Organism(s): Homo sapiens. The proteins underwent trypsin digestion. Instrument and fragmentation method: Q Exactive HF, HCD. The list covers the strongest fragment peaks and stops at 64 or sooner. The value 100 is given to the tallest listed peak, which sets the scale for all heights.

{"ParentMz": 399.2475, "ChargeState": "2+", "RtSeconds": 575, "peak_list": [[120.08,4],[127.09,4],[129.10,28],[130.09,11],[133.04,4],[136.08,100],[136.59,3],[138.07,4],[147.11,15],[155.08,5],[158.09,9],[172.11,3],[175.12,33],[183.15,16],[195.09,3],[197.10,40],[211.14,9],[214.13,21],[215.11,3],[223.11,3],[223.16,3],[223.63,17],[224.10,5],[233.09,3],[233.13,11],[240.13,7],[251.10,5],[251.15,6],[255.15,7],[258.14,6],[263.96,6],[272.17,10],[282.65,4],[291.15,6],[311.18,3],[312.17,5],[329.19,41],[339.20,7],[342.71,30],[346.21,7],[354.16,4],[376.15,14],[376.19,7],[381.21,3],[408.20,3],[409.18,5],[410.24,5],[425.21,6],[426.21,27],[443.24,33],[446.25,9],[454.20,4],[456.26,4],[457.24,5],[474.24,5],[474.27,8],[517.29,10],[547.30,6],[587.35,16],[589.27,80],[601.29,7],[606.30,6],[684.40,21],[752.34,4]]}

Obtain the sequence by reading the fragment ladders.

Precursor neutral mass is 796.480 Da (m/z 399.2475, charge state 2+).

The y ions, taken from the C-terminus, build up from water plus a proton (19.018):
y1 147.11: +128.09 = K
y3 346.21: +199.10 = tentatively A + Q, order unknown
y4 474.27: +128.06 = Q
y5 587.35: +113.08 = L/I
y6 684.40: +97.05 = P
Going from the last y ion to the whole peptide (MH+): 113.09 = L/I

These singly charged ions give only part of the sequence: LPLQ(199.10 Da)K. Any L could be I.

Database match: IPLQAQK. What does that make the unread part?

AQ weighs 199.096, for the gap of 199.10.
Calculated mass 796.481 Da; observed 796.480 Da.

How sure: confident, 98%
Fragment ions: 147.11 = y1 +K; 346.21 = y3 +AQ; 474.27 = y4 +Q; 587.35 = y5 +L; 684.40 = y6 +P; 342.71 = y6²⁺; 211.14 = b2 +IP; 129.10 = y1-H2O; 130.09 = y1-NH3; 258.14 = y2-NH3; 456.26 = y4-H2O; 457.24 = y4-NH3; 183.15 = a2
Probable co-eluting peptide: GRPYDYNGPR, charge 3, m/z 398.86; its peaks: 175.12 = y1; 214.13 = b2; 272.17 = y2; 311.18 = b3; 329.19 = y3; 443.24 = y4; 474.24 = b4; 589.27 = b5; 606.30 = y5; 752.34 = b6